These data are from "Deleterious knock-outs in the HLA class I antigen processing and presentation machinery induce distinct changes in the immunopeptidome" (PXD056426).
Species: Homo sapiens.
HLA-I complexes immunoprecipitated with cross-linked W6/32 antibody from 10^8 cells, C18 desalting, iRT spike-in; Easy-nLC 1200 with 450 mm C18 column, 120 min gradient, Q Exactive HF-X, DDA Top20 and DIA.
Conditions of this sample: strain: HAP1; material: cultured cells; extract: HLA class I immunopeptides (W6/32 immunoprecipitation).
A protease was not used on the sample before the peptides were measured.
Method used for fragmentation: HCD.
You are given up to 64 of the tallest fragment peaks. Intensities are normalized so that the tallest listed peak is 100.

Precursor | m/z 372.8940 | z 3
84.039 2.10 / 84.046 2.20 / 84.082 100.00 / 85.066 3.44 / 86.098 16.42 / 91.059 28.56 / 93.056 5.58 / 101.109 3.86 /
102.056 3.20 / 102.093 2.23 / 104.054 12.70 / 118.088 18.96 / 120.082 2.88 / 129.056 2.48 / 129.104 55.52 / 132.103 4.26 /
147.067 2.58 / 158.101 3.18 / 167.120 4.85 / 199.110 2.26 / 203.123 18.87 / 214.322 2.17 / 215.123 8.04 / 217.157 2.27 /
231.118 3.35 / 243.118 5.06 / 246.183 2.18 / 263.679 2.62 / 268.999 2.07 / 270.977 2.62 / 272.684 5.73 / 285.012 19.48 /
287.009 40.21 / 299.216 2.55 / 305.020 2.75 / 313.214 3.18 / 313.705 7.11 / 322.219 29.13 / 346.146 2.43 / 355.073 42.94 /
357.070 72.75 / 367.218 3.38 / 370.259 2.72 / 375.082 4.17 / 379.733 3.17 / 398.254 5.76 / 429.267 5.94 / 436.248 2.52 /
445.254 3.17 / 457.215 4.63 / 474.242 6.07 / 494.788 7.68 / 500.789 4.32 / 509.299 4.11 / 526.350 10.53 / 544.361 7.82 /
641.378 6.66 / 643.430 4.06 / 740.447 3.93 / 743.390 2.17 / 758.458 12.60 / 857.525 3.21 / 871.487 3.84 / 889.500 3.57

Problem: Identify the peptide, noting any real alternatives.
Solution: {"KMVDLRGAKV": "99%"}

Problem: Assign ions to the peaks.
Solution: 84.082 -> imm K-NH3, 322.219 -> y6++, 118.088 -> y1+, 86.098 -> imm L/I, 104.054 -> imm M, 758.458 -> y7+, 494.788 -> y9++, 313.705 -> y6-NH3++, 474.242 -> b4+, 429.267 -> y8++, 398.254 -> internal LRGA, 243.118 -> b2-NH3+, 457.215 -> b4-NH3+, 643.430 -> y6+, 740.447 -> y7-H2O+, 101.109 -> a1+, 871.487 -> b8+, 367.218 -> prec-NH3+++, 857.525 -> y8+, 379.733 -> y7++, 299.216 -> y3-H2O+, 436.248 -> b8++, 346.146 -> internal MVD, 246.183 -> y2+

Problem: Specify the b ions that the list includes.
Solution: b4 and b8.

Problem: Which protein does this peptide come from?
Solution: Dachshund homolog 1 (DACH1, Q9UI36), residues 189 to 198.